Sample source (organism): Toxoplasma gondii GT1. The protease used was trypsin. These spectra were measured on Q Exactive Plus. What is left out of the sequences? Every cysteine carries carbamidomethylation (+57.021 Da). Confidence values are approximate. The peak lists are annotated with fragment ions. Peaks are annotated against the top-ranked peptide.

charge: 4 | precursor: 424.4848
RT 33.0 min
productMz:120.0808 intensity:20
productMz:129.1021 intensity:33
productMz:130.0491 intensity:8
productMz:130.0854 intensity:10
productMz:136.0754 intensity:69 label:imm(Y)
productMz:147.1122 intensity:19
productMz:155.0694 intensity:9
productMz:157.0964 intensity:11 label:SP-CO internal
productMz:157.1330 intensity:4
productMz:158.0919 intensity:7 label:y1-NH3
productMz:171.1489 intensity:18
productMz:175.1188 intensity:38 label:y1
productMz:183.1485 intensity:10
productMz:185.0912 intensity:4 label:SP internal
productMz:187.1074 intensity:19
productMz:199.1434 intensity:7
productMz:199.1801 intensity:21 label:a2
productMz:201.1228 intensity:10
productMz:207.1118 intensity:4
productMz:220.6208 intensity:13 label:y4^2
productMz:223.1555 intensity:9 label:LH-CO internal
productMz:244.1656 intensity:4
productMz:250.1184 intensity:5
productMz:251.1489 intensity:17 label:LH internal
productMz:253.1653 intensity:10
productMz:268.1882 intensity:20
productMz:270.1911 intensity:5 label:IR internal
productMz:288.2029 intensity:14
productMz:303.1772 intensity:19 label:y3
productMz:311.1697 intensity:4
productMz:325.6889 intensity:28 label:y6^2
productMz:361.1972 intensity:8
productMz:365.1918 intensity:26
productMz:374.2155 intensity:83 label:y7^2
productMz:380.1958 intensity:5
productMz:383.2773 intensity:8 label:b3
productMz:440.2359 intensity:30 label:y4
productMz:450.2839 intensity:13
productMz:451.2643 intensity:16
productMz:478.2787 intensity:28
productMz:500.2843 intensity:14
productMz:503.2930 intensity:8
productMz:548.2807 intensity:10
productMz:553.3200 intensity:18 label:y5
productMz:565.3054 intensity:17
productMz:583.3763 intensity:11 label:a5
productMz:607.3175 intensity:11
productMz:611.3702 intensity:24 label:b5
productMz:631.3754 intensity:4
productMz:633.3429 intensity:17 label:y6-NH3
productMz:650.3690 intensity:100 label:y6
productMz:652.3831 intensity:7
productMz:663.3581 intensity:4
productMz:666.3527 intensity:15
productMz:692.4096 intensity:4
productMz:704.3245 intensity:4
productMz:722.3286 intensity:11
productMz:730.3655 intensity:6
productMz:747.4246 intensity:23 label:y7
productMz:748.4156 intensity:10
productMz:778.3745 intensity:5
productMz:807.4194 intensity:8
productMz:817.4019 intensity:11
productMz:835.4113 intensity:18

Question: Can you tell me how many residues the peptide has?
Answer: It contains 15 residues.

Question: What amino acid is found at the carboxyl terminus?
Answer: Arginine [R].

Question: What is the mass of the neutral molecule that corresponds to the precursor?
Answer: The calculation (m/z − 1.00728) × 4 returns 1693.910 Da.

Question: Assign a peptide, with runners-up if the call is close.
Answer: IIRPMYSSPPLHGAR
ID confidence: confident, 99%